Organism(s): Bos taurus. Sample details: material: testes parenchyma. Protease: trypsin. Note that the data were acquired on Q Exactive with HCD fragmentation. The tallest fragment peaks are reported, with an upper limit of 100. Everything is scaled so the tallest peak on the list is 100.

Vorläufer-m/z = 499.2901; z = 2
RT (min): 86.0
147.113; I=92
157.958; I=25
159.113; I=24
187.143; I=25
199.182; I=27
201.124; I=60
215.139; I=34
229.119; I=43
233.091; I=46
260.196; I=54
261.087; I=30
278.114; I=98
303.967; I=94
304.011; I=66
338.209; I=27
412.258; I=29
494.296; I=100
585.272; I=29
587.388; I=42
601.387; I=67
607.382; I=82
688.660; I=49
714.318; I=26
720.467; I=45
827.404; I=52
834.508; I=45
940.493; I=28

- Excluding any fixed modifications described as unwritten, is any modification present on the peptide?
  No modification to report.

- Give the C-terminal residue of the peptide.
  K, lysine.

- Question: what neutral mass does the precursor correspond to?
  Neutral mass = 2 × (m/z − 1.00728) = 996.566 Da.

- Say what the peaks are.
  147.113	y1
260.196	y2
494.296	y4
607.382	y5
720.467	y6
834.508	y7
278.114	b2
261.087	b2-NH3
412.258	int NLLA

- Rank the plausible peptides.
  YNLLAYIK, very high, 99%

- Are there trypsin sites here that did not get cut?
  Missed sites: 0.